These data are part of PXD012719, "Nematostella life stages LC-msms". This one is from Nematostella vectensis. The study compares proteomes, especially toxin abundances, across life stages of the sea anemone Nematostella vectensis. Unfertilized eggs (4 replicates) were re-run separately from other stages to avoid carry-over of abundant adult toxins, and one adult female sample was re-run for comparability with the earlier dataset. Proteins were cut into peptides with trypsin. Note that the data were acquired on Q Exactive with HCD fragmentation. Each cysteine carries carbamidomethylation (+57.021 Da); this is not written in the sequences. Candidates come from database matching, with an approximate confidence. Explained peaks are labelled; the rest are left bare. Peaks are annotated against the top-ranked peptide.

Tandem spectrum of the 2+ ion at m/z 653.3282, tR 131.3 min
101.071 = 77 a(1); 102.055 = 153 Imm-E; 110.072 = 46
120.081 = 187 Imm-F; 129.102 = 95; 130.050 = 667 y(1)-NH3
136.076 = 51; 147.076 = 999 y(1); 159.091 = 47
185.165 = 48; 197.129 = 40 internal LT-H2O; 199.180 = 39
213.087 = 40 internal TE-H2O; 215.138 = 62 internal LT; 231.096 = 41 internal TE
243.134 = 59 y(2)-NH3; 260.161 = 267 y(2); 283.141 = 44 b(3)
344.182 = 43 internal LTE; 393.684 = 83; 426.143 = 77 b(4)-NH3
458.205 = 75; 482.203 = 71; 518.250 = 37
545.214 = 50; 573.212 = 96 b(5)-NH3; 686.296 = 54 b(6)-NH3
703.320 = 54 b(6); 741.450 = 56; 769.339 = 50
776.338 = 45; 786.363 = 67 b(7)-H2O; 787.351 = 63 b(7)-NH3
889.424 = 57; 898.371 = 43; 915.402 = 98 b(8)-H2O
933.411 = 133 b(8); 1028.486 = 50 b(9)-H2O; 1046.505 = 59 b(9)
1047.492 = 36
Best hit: QGPCFLTELIQ
Estimated confidence: firm, 99%
Matched intensity: 79% | Backbone bonds with an ion: 5 of 10 | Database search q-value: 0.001 | Organism: Nematostella vectensis